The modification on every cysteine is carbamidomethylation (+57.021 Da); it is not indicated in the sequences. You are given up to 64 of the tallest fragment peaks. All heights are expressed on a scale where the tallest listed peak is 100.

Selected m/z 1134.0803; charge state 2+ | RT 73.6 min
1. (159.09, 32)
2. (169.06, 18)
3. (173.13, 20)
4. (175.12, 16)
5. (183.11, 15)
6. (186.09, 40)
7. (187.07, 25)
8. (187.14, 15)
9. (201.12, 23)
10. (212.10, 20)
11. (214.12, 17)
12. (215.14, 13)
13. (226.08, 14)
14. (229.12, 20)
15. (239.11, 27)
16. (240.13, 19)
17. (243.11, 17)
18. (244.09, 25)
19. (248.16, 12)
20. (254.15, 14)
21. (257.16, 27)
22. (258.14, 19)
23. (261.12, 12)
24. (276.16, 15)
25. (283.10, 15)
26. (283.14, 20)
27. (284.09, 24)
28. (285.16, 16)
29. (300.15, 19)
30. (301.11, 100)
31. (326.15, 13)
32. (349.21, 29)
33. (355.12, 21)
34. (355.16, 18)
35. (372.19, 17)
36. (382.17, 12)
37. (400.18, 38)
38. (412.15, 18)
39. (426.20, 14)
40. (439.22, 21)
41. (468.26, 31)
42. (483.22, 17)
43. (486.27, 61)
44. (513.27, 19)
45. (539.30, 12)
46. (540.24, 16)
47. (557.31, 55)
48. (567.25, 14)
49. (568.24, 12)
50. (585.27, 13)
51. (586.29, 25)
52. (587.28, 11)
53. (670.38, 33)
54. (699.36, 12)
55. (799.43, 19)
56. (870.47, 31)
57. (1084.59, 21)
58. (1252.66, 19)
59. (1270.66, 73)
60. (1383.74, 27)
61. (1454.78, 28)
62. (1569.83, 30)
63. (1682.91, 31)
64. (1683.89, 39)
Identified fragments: 248.16: y(2)+ | 349.21: y(3)+ | 486.27: y(4)+ | 557.31: y(5)+ | 670.38: y(6)+ | 799.43: y(7)+ | 870.47: y(8)+ | 1084.59: y(10)+ | 1270.66: y(12)+ | 1383.74: y(13)+ | 1454.78: y(14)+ | 1569.83: y(15)+ | 1682.91: y(16)+ | 186.09: b(2)+ | 301.11: b(3)+ | 585.27: b(7)+ | 468.26: y(4)-H2O+ | 539.30: y(5)-H2O+ | 1252.66: y(12)-H2O+ | 169.06: b(2)-NH3+ | 283.10: b(3)-H2O+ | 284.09: b(3)-NH3+ | 355.12: b(4)-NH3+ | 412.15: b(5)-NH3+ | 567.25: b(7)-H2O+ | 568.24: b(7)-NH3+ | 187.07: internal DA | 187.14: internal TI-CO | 201.12: internal LD-CO | 214.12: internal GGV | 215.14: internal TI | 229.12: internal LD | 239.11: internal HT | 244.09: internal QD | 285.16: internal AGGV | 300.15: internal LDA
Call: GQDAGGVLDAIGETIAEIAHTTK [almost certain, 99%]
Chemical formula: C96H159N27O36 | Explained intensity: 65% | Bonds covered: 15 of 22 | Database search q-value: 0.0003 | Neutral mass: 2266.146 Da

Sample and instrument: Proteolytic enzyme: trypsin. Fragment ions were generated by HCD.